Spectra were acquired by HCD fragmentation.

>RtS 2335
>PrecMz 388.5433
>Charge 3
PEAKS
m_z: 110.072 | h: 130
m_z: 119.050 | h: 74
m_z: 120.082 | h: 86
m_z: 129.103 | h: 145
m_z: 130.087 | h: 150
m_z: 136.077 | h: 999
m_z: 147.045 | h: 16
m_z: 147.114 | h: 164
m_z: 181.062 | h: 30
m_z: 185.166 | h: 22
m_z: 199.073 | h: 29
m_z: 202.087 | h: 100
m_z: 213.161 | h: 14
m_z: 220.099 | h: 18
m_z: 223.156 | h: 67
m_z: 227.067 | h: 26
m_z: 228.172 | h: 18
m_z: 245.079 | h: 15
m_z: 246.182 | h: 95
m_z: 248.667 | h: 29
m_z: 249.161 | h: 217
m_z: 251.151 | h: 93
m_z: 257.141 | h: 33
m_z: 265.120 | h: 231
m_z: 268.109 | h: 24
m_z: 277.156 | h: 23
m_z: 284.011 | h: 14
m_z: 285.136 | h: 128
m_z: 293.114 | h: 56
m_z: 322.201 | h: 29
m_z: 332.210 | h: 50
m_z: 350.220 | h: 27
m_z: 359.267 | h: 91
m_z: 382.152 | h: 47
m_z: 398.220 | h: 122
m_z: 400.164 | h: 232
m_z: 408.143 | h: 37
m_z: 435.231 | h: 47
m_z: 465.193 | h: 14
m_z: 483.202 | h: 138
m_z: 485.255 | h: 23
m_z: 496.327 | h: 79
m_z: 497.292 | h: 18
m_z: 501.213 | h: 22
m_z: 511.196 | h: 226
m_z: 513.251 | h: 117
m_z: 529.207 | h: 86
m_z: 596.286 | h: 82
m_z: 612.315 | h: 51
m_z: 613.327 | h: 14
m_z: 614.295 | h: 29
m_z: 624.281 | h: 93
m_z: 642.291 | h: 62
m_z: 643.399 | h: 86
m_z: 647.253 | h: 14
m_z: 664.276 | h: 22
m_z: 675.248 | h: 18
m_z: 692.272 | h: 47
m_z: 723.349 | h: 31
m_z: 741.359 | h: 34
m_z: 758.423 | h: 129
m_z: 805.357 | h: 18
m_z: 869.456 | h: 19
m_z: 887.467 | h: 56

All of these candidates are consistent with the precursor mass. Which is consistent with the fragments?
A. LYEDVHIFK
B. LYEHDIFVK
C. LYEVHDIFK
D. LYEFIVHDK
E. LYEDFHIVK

LYEDFHIVK, option E.

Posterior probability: 99%
Matched peaks:
- imm(H), 110.072
- imm(F), 120.082
- y1-H2O, 129.103
- y1-NH3, 130.087
- imm(Y), 136.077
- y1, 147.114
- IV-CO internal, 185.166
- IV internal, 213.161
- HI-CO internal, 223.156
- ED-H2O internal, 227.067
- y2-H2O, 228.172
- ED internal, 245.079
- y2, 246.182
- y4²⁺, 248.667
- a2, 249.161
- HI internal, 251.151
- FH-CO internal, 257.141
- YE-CO internal, 265.120
- b2, 277.156
- FH internal, 285.136
- YE internal, 293.114
- y5²⁺, 322.201
- HIV internal, 350.220
- y3, 359.267
- FHI internal, 398.220
- DFH internal, 400.164
- YED internal, 408.143
- y7-H2O²⁺, 435.231
- y4, 496.327
- FHIV internal, 497.292
- DFHI internal, 513.251
- EDFH internal, 529.207
- y5, 643.399
- y6, 758.423
- b6, 805.357
- y7-H2O, 869.456
- y7, 887.467